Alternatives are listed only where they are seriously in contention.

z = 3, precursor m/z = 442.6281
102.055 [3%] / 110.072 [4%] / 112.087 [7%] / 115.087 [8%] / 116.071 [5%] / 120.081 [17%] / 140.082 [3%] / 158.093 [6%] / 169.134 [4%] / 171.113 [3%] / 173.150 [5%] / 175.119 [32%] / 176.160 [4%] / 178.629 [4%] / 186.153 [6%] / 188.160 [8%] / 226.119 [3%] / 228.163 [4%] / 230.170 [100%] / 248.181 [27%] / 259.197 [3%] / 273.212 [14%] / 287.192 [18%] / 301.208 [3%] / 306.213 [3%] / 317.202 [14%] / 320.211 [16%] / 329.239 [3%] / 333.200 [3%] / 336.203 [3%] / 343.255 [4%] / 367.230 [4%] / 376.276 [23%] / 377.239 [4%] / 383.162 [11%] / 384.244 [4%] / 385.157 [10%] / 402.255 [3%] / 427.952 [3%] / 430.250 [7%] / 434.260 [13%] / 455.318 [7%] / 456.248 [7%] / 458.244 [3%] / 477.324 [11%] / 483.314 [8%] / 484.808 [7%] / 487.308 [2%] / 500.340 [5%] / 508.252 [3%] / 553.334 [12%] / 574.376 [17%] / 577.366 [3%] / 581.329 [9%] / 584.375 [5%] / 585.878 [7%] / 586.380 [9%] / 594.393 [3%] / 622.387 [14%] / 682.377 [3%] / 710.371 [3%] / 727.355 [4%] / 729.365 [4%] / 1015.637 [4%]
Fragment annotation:
m/z 112.087: imm(R-NH3)
m/z 230.170: cleaved tag
m/z 259.197: a_1
m/z 287.192: b_1
m/z 320.211: b_4^2
m/z 376.276: y_1
m/z 384.244: b_2
m/z 455.318: a_3
m/z 477.324: y_2
m/z 483.314: b_3
m/z 574.376: y_3
m/z 622.387: b_4-NH3
First choice: (+229.16)-GPVRLPTK(+229.16)
Confidence: 99%
Lower-ranked matches: none close
Theoretical neutral mass: 1324.8597 Da
Cleavages seen: 7 of 7
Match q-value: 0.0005

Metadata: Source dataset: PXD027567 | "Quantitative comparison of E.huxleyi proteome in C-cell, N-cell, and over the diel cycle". Sampled organism(s): Emiliania huxleyi. Cells sonicated in SDS buffer, FASP/on-filter tryptic digest, TMT labelling, C18 desalting; nanoLC (EASY-nLC 1000, C18, 4 h gradient) on Q Exactive HF. The peptides come from proteins digested with trypsin. Instrument: Q Exactive HF (fragmentation by HCD).